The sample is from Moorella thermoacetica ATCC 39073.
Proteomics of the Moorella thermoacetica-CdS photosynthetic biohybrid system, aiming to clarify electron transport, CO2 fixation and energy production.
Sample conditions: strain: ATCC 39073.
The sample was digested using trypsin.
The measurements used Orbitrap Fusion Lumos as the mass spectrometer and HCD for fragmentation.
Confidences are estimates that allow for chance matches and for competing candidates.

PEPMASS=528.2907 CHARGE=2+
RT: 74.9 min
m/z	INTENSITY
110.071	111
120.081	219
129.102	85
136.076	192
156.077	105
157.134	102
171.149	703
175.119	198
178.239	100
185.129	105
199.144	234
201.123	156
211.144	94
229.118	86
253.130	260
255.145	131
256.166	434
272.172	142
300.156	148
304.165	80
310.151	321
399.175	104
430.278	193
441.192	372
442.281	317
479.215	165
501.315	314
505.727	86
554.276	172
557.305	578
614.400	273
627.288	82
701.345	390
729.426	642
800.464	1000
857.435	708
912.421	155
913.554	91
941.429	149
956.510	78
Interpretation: VVGVFIMGPH (near certain)
Molecular formula: C50H78N12O11S
Explained intensity: 42%
Backbone bonds with an ion: 9 of 9
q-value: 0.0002
Precursor neutral mass: 1054.567 Da
Specificity: one end was not made by the enzyme
Labelled peaks: immonium H (110.071); immonium F (120.081); y1 (156.077); a2 (171.149); b2 (199.144); y2 (253.130); b3 (256.166); internal-GVF (304.165); y3 (310.151); y4 (441.192); y5 (554.276); y6 (701.345); y8 (857.435); y9 (956.510)